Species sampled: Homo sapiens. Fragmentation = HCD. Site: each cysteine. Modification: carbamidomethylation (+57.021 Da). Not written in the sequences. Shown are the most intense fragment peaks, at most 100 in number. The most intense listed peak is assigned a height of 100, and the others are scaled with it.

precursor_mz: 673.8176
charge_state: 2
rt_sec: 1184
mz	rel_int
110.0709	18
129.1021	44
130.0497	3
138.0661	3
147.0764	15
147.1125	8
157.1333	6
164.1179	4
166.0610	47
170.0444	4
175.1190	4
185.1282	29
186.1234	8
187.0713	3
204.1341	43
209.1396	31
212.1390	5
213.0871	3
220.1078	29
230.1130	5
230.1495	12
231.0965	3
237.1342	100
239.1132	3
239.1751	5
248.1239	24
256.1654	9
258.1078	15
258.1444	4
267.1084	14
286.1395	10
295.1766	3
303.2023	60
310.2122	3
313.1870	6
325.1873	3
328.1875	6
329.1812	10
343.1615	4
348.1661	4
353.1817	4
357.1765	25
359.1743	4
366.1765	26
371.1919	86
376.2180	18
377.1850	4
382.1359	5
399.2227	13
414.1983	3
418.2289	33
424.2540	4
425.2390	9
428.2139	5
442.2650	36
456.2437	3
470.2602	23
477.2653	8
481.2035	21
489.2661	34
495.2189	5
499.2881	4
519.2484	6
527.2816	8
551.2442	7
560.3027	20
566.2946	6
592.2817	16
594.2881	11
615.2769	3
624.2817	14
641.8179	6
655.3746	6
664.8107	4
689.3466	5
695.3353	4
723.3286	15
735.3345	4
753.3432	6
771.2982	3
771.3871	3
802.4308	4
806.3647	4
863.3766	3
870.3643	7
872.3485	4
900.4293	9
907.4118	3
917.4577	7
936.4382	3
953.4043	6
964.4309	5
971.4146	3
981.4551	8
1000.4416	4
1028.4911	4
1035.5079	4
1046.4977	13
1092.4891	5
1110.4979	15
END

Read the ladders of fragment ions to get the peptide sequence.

Precursor neutral mass is 1345.621 Da (m/z 673.8176, charge state 2+).

Series: y; read from: C-terminus; start: water plus a proton (19.018):
y1 147.0764: +128.0586 = Q
y2 248.1239: +101.0475 = T
y3 376.2180: +128.0941 = K
y4 477.2653: +101.0473 = T
y6 753.3432: +276.0779 = maybe E + M(+15.99); order not shown
y8 981.4551: +228.1119 = maybe D + L/I, or E + V, or M + P; order not shown
y9 1110.4979: +129.0428 = E
From the final y ion to the full peptide (MH+): 236.13 = maybe H + V; order not shown

b series, N-terminal residue first, counted from a proton (1.007):
b2 237.1342: +236.1269 = maybe H + V; order not shown
b3 366.1765: +129.0423 = E
b4 481.2035: +115.0270 = D
b5 594.2881: +113.0846 = L/I
b6 723.3286: +129.0405 = E
b7 870.3643: +147.0357 = M(+15.99)
b8 971.4146: +101.0503 = T
Gap from the last b ion to MH+ - H2O: 357.20 = a gap, not read here

What the steps support is [236.1269 Da]EDLEM[Oxidation]TKTQ; they leave the rest open. L stands for leucine or isoleucine, which have the same mass.

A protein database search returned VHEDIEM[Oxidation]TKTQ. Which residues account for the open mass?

VH accounts for the 236.1269 gap (calc. 236.127).
Peptide mass: 1345.618 Da (calculated).

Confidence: very strong, 99%
Explained peaks:
147.08 → y1
248.12 → y2
376.22 → y3
477.27 → y4
753.34 → y6
981.46 → y8
1110.50 → y9
624.28 → y10++
237.13 → b2
366.18 → b3
481.20 → b4
594.29 → b5
723.33 → b6
870.36 → b7
971.41 → b8
130.05 → y1-NH3
230.11 → y2-H2O
231.10 → y2-NH3
560.30 → y5-CH4SO
689.35 → y6-CH4SO
735.33 → y6-H2O
802.43 → y7-CH4SO
917.46 → y8-CH4SO
964.43 → y8-NH3
1046.50 → y9-CH4SO
1092.49 → y9-H2O
592.28 → y10-CH4SO++
615.28 → y10-H2O++
348.17 → b3-H2O
806.36 → b7-CH4SO
907.41 → b8-CH4SO
953.40 → b8-H2O
1035.51 → b9-CH4SO
209.14 → a2
566.29 → a5
695.34 → a6
641.82 → p-CH4SO++
664.81 → p-H2O++
359.17 → int. M[Oxidation]TK-H2O
377.19 → int. M[Oxidation]TK
382.14 → int. HED
495.22 → int. HEDI
110.07 → Imm-H